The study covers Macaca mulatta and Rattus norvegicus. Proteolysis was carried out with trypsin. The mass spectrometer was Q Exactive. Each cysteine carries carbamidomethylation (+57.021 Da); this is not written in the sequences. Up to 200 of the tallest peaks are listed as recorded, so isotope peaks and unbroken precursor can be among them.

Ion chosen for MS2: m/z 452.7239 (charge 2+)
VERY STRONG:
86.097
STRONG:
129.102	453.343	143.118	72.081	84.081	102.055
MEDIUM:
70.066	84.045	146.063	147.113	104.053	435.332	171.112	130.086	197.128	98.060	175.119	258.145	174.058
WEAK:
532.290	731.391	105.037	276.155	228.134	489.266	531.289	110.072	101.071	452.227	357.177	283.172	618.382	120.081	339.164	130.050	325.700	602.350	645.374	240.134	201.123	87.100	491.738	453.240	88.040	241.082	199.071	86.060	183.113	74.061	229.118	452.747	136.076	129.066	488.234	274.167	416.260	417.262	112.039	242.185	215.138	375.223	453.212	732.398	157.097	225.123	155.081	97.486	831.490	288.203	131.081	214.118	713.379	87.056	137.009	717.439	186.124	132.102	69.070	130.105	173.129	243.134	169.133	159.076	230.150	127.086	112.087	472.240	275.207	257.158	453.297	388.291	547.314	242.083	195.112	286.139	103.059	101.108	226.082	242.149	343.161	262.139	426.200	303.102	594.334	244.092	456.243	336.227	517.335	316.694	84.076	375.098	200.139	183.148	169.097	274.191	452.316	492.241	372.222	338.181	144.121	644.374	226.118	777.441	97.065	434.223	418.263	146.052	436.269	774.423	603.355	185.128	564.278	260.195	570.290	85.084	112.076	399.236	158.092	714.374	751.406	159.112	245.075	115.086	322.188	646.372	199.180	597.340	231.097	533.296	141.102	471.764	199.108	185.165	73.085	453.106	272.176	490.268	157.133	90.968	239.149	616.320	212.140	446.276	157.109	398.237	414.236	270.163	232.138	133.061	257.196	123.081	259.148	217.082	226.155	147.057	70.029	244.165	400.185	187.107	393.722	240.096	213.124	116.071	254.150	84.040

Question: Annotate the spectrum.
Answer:
147.113	y(1) +K
276.155	y(2) +E
375.223	y(3) +V
489.266	y(4) +N
602.350	y(5) +I
731.391	y(6) +E
174.058	b(1) +(+42.01)-M
303.102	b(2) +E
129.102	y(1)-H2O
130.086	y(1)-NH3
258.145	y(2)-H2O
472.240	y(4)-NH3
713.379	y(6)-H2O
146.063	a(1)
339.164	internal EIN-H2O
343.161	internal NVE
357.177	internal EIN
456.243	internal EINV
72.081	imm. V
84.045	imm. E-H2O
84.081	imm. K-NH3
86.097	imm. L/I
87.056	imm. N
101.108	imm. K
102.055	imm. E
104.053	imm. M
73.085	imm. V M+1
85.084	imm. K-NH3 M+1
87.100	imm. L/I M+1
103.059	imm. E M+1
130.105	y(1)-H2O M+1
259.148	y(2)-H2O M+1
490.268	y(4) M+1
603.355	y(5) M+1
732.398	y(6) M+1

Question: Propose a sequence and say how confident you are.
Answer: (+42.01)-MEINVEK, 99%

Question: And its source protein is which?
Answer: PALM2 and AKAP2 fusion (PALM2AKAP2, F7C0F7, Macaca mulatta), residues 170 to 176; number of other genes with the same peptide: 3.

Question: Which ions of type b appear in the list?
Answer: b1 and b2.